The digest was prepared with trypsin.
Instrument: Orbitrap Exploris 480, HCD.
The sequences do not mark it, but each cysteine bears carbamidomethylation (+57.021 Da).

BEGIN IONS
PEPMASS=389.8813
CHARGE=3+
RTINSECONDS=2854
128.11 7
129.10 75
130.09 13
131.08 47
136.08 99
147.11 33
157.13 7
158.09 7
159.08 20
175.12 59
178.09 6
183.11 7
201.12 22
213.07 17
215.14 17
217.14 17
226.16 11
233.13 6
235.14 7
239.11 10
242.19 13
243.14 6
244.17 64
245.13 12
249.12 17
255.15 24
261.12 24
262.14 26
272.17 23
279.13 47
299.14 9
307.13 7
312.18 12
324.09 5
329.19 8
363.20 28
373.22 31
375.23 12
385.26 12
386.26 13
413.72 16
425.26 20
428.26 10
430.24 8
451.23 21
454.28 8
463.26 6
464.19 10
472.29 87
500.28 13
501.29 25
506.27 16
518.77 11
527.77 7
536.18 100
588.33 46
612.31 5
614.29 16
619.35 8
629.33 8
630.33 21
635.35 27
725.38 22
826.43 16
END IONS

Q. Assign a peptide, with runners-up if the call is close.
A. IEVTHYLHR
Chance of being right: 99%

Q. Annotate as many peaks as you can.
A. y1 (175.12) | y2 (312.18) | y3 (425.26) | y4 (588.33) | y5 (725.38) | y5(2+) (363.20) | y6 (826.43) | y6(2+) (413.72) | y7(2+) (463.26) | y8(2+) (527.77) | b2 (243.14) | y1-NH3 (158.09) | y8-H2O(2+) (518.77) | a2 (215.14) | imm Y (136.08)

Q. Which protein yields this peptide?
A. Translocation protein SEC62 (A0A8R2LYE5), residues 82 to 90 (other genes whose proteins hold it: 2).